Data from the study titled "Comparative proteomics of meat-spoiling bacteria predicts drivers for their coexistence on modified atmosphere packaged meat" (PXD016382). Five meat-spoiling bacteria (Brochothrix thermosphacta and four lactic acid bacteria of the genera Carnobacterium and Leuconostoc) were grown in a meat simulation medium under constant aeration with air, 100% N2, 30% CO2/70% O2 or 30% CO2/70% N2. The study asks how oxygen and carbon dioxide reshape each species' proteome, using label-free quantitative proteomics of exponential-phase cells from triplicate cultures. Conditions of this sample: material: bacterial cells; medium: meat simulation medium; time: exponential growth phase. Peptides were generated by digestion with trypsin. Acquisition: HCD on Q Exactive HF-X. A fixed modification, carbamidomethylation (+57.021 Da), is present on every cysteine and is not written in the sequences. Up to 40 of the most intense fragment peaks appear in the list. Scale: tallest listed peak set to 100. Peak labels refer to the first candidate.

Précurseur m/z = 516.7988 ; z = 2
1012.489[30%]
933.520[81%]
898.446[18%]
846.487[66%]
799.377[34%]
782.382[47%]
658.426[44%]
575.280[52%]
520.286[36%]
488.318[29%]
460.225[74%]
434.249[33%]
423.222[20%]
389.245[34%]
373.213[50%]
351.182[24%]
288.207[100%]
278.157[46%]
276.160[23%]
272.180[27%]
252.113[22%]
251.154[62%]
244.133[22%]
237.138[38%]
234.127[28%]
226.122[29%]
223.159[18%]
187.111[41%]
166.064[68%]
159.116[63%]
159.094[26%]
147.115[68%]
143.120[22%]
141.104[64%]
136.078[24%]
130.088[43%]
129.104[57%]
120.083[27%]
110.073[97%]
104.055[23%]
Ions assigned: 104.055: imm M | 129.104: y1-H2O | 130.088: y1-NH3 | 147.115: y1 | 159.116: a2 | 187.111: b2 | 226.122: b3-H2O | 244.133: b3 | 276.160: y2 | 389.245: y3 | 488.318: y4 | 658.426: y6 | 846.487: y8 | 933.520: y9
Match: VSGMGIVIEK (prob. 0.99)
Mods: none
Elemental formula: C45H81N11O14S
Theoretical neutral mass: 1031.5685 Da
Error: +14.1 ppm
Intensity explained: 36%
Precursor neutral mass: 1031.583 Da
Probable second peptide in the scan: IWVHNVSYDGVMK [z=3] - 278.157: y2 | 434.249: y4 | 799.377: y7 | 898.446: y8 | 1012.489: y9